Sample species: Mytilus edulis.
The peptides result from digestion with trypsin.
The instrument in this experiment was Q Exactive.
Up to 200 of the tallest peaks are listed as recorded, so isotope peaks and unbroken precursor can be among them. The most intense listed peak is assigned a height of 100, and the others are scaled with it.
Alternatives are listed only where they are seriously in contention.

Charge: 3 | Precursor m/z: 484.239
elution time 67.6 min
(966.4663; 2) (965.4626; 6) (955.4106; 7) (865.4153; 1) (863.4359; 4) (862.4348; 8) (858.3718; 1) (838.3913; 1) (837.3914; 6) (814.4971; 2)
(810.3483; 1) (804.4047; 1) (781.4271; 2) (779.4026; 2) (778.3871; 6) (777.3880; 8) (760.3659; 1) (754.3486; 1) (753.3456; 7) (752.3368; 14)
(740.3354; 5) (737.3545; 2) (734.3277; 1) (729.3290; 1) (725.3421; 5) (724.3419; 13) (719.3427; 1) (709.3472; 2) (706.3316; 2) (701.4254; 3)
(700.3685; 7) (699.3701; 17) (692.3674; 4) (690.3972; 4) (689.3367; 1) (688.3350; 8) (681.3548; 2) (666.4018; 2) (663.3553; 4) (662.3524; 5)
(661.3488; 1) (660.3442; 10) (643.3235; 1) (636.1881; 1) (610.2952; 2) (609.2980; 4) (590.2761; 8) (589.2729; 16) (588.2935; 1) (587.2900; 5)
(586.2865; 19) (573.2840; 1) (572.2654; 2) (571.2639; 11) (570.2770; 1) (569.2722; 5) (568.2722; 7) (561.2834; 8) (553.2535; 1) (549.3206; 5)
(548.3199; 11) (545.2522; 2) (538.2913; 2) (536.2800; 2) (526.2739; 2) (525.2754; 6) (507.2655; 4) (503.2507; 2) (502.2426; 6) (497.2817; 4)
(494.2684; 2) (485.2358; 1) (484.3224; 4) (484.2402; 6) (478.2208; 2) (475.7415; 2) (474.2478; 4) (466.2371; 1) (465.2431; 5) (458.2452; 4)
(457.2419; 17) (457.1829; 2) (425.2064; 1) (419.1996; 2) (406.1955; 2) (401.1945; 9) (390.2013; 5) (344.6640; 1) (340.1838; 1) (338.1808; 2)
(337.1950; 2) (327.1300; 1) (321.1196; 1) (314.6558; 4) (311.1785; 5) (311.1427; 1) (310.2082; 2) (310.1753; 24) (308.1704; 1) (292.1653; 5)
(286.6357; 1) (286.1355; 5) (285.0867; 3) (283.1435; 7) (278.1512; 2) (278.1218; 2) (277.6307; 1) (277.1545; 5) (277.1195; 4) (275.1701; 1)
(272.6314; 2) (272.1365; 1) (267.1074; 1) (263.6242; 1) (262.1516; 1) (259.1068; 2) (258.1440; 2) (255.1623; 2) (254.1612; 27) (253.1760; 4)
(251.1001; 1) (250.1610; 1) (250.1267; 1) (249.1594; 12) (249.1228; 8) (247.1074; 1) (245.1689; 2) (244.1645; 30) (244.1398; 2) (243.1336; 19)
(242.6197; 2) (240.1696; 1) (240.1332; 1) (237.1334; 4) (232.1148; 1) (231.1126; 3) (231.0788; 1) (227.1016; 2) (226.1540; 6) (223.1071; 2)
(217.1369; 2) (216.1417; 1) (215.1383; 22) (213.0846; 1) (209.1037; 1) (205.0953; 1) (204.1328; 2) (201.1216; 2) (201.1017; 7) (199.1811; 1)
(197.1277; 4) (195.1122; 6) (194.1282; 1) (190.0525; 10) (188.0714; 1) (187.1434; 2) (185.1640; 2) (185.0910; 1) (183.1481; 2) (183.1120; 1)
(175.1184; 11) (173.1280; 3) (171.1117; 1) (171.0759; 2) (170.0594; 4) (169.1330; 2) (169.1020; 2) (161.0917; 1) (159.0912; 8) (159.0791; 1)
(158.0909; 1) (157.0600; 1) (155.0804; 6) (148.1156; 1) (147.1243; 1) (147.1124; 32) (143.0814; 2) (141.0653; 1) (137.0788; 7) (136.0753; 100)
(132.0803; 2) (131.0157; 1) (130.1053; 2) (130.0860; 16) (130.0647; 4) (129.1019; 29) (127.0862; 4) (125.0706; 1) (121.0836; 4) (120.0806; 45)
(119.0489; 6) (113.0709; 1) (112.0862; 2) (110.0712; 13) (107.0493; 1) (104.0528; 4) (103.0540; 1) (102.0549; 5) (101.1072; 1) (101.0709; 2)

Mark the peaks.
y1 147.11, y2 310.18, y3 457.24, y4 586.29, y5 699.37, y6 862.43, b2 254.16, b3 401.19, b3²⁺ 201.10, b4 502.24, b5 589.27, b6 752.34, b7 865.42, b9²⁺ 571.26, y1-H2O 129.10, y1-NH3 130.09, y2-H2O 292.17, y4-H2O 568.27, y5-H2O 681.35, b2-NH3 237.13, b3-CH4SO 337.20, b4-H2O²⁺ 242.62, b5-CH4SO 525.28, b5-H2O²⁺ 286.14, b6-CH4SO 688.34, b6-H2O 734.33, a4 474.25, a5 561.28, a6 724.34, precursor³⁺ 484.24, int. LE-CO 215.14, int. SY-CO 223.11, int. LE 243.13, int. EF-CO 249.12, int. YL-CO 249.16, int. SY 251.10, int. EF-H2O 259.11, int. EF 277.12, int. YL 277.15, int. LEF 390.20, int. YLE 406.20, imm K 101.11, imm E 102.05, imm M 104.05, imm R-NH3 112.09, imm F 120.08, imm Y 136.08, imm F M+1 121.08, y1-H2O M+1 130.11, imm Y M+1 137.08, y1 M+1 148.12, int. LE-CO M+1 216.14, int. LE M+1 244.14, int. EF-CO M+1 250.13, int. YL-CO M+1 250.16, b2 M+1 255.16, int. EF M+1 278.12, b5-H2O²⁺ M+1 286.64, y2 M+1 311.18, y3 M+1 458.25, b4 M+1 503.25, b5-CH4SO M+1 526.27, y4-H2O M+1 569.27, y4-H2O M+2 570.28, y4 M+1 587.29, y4 M+2 588.29, b5 M+1 590.28, b6-CH4SO M+1 689.34, y5 M+1 700.37, a6 M+1 725.34, b6 M+1 753.35, b6 M+2 754.35, y6 M+1 863.44

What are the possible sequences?
RPM[Oxidation]TSYLEFYK
Probability correct: 99%
Alternative assignments: nothing close

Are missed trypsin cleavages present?
The peptide contains none.

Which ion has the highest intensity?
Ion imm Y is the peak at m/z 136.0753: the immonium ion of tyrosine.